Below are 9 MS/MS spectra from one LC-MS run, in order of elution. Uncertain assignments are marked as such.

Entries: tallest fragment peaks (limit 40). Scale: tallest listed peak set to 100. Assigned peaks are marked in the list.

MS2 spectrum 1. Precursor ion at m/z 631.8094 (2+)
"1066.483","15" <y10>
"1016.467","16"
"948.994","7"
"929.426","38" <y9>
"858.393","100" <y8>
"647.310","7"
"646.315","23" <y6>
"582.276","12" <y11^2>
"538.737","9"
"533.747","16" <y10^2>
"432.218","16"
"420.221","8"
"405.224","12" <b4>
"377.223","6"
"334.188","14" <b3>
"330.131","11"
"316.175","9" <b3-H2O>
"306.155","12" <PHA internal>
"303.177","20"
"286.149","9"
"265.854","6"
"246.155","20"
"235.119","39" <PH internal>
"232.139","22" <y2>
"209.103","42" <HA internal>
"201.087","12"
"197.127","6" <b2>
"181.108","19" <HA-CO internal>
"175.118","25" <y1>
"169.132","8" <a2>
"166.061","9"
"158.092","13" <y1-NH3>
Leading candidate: VPHAPDGEVEGR
Match confidence: 99%
Alternative assignments: n/a
Elemental formula: C53H83N17O19; Monoisotopic mass: 1261.6051 Da; Error: -0.7 ppm; Matched intensity: 73%; Bonds covered: 7 of 11; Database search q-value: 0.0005; Source protein: LysM domain-containing protein (Rmet_3566, Q1LHD8); Organism: Cupriavidus metallidurans; Measured neutral mass: 1261.604 Da; Termini: one end was not made by the enzyme; Residues whose order the peaks leave open: P5-D6, G7-E10

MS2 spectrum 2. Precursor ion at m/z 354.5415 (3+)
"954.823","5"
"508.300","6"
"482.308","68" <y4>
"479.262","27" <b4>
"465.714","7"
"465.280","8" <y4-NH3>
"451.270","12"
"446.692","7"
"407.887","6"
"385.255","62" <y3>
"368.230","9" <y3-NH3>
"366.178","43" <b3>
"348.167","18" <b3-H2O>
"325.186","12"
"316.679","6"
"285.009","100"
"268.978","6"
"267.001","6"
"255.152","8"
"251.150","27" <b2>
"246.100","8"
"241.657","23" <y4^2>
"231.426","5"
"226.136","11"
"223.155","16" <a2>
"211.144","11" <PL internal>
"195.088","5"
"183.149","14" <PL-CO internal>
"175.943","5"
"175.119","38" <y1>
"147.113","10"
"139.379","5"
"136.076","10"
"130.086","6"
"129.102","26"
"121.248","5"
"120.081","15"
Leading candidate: HLDITPPLR
Match confidence: 99%
Alternative assignments: n/a
Elemental formula: C48H80N14O13; Monoisotopic mass: 1060.6029 Da; Error: -0.2 ppm; Matched intensity: 56%; Bonds covered: 6 of 8; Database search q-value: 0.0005; Source protein: Ribosome hibernation promoting factor (rpoX, Q1LRN8); Organism: Cupriavidus metallidurans; Measured neutral mass: 1060.603 Da; Termini: one end was not made by the enzyme; Residues whose order the peaks leave open: H1-L2, P7-L8

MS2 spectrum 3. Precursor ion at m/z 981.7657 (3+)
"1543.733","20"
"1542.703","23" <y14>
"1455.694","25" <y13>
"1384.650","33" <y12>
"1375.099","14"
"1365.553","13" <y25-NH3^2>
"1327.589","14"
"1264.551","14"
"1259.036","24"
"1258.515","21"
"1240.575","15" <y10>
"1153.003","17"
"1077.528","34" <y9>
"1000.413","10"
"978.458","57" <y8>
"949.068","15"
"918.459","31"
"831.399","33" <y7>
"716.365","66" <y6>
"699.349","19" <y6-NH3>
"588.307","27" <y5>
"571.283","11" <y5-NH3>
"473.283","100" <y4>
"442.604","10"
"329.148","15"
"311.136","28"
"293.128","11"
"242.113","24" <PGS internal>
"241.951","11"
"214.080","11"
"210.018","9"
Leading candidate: VPGSSPDNYTMDHSAGSYVFDQN[Deamidated]GQLR
Match confidence: 90%
Alternative assignments: n/a
Elemental formula: C125H183N35O46S; Monoisotopic mass: 2942.2777 Da; Error: -0.8 ppm; Matched intensity: 63%; Bonds covered: 10 of 26; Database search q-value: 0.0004; Source protein: Cytochrome oxidase assembly protein, Sco1/SenC family (sco2, Q1LRR9); Organism: Cupriavidus metallidurans; Measured neutral mass: 2942.275 Da; Residues whose order the peaks leave open: V1-H13, G16-S17, G24-R27

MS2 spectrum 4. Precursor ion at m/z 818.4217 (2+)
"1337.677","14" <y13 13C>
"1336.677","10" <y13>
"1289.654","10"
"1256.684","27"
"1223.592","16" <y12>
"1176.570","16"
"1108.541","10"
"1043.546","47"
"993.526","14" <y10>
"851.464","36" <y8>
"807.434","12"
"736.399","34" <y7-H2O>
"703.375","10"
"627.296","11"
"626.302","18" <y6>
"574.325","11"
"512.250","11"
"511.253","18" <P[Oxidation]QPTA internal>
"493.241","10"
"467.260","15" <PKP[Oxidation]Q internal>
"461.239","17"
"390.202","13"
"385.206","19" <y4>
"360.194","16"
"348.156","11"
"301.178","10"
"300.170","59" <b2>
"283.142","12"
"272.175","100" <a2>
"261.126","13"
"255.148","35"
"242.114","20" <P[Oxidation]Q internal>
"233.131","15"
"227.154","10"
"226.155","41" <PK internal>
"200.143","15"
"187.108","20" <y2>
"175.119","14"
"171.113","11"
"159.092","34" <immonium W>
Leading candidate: WLIDDAAPKP[Oxidation]QPTAP
Match confidence: 65%
Alternative assignments: WLIDDAAP[Oxidation]KPQPTAP (5%)
The doubt is over which residue is modified.
Measured neutral mass: 1634.829 Da

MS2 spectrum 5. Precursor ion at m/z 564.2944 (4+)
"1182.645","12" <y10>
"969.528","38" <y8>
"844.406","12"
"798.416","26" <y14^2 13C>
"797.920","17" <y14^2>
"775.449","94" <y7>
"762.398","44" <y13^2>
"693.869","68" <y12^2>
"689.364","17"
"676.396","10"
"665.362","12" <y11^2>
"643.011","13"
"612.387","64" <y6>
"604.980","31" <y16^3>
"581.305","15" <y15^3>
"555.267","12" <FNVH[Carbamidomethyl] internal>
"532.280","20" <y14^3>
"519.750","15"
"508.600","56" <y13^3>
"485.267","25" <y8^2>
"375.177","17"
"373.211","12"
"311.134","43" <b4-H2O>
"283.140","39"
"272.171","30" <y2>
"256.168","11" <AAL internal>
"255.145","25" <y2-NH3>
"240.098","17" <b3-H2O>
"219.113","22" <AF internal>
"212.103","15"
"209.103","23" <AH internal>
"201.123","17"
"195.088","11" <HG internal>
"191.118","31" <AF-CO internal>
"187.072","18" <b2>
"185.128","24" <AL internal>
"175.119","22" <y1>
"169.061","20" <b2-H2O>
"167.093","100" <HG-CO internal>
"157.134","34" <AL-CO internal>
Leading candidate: EGAALAFAHGFNVH[Carbamidomethyl]YGAVIPR
Match confidence: 90%
Alternative assignments: n/a
Elemental formula: C104H152N30O27; Monoisotopic mass: 2253.1443 Da; Error: +1.8 ppm; Matched intensity: 85%; Bonds covered: 13 of 20; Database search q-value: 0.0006; Source protein: Ketol-acid reductoisomerase (NADP(+)) (ilvC, Q1LPX7); Organism: Cupriavidus metallidurans; Measured neutral mass: 2253.148 Da; Residues whose order the peaks leave open: E1-G2, A3-L5, N12-V13, G16-I19

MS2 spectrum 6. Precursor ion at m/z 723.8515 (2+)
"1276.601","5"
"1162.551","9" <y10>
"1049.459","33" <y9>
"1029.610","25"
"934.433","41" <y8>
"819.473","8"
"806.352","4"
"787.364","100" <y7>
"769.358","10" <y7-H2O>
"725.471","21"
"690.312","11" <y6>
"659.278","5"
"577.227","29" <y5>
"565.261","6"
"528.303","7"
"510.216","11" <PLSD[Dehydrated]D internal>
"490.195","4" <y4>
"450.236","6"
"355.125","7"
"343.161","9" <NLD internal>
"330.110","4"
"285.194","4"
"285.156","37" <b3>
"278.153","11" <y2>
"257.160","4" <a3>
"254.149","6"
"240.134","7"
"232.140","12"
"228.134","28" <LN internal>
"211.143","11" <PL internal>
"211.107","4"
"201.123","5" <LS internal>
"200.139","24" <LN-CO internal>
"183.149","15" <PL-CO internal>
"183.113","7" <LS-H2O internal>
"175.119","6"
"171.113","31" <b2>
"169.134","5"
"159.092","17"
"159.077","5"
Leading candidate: GLNLDFPLSD[Dehydrated]DMK
Match confidence: 40%
Alternative assignments: GLNLDFPLSDD[Dehydrated]MK (40%)
The doubt is over which residue is modified.
Source protein: Glutamate and aspartate transporter subunit periplasmic-binding component of ABC superfamily (gltI, Q1LRE1); Organism: Cupriavidus metallidurans; Measured neutral mass: 1445.688 Da

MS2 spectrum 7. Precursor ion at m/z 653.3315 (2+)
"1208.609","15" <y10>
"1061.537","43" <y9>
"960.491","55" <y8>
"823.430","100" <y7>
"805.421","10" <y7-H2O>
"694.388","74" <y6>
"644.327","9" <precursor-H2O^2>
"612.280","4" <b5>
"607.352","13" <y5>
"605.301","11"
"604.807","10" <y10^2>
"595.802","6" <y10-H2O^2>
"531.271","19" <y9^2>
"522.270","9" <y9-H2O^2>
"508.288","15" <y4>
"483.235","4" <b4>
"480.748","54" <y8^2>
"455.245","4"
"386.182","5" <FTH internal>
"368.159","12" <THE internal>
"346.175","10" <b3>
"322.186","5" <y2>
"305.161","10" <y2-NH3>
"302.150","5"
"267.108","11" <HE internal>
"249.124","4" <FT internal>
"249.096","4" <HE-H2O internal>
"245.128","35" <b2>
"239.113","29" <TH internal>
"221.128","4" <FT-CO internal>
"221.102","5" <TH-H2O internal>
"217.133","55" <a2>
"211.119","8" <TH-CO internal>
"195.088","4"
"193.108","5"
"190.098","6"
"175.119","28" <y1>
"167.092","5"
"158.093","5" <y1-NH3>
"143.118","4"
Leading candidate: PFTHESVSVFR
Match confidence: 99%
Alternative assignments: n/a
Elemental formula: C60H88N16O17; Monoisotopic mass: 1304.6513 Da; Error: -2.2 ppm; Matched intensity: 94%; Bonds covered: 9 of 10; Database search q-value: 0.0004; Source protein: Glutathione s-transferase protein (gstN, Q1LK62); Organism: Cupriavidus metallidurans; Measured neutral mass: 1304.648 Da; Termini: one end was not made by the enzyme; Residues whose order the peaks leave open: S8-V9

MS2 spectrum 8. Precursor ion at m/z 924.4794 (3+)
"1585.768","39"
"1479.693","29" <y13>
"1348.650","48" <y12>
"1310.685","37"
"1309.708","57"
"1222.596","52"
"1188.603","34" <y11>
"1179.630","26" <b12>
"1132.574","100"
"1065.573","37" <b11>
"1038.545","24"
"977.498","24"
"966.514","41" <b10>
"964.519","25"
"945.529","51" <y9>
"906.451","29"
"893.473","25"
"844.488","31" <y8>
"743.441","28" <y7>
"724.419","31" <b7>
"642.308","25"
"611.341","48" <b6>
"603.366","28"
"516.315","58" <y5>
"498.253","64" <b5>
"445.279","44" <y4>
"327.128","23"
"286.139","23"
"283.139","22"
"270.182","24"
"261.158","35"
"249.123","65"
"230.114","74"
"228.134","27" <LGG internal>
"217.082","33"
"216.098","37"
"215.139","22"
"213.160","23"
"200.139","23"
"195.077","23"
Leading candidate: PALTDILGGQVNLMC[Carbamidomethyl]DQTTNIAGQLK
Match confidence: 90%
Alternative assignments: n/a
Elemental formula: C117H199N33O40S2; Monoisotopic mass: 2770.3994 Da; Error: +6.1 ppm; Matched intensity: 40%; Bonds covered: 14 of 25; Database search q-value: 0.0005; Source protein: Extra-cytoplasmic Solute Receptor (bug, Q1LS60); Organism: Cupriavidus metallidurans; Measured neutral mass: 2770.416 Da; Termini: one end was not made by the enzyme; Residues whose order the peaks leave open: P1-D5, G8-Q10, D16-Q17, N20-I21, G23-K26

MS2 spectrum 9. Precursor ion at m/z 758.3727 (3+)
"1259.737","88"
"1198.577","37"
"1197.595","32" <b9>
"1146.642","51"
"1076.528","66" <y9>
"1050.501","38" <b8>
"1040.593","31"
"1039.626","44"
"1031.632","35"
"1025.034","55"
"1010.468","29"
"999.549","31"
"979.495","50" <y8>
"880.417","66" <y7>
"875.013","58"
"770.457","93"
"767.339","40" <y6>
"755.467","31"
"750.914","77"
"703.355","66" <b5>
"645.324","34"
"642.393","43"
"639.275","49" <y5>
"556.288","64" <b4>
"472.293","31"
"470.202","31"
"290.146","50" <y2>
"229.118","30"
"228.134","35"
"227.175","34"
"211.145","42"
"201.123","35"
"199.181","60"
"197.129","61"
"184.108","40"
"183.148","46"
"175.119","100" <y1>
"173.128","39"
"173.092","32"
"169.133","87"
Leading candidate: [Carbamidomethyl]-FTLHFPSYFPVLQYADDR
Match confidence: 40%
Alternative assignments: FTLH[Carbamidomethyl]FPSYFPVLQYADDR (30%)
The doubt is over which residue is modified.
Measured neutral mass: 2272.096 Da

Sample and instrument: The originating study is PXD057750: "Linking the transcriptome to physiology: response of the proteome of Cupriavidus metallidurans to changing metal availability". Organism: Cupriavidus metallidurans CH34. Proteolytic enzyme: trypsin. The measurements used Orbitrap Exploris 480 as the mass spectrometer and HCD for fragmentation.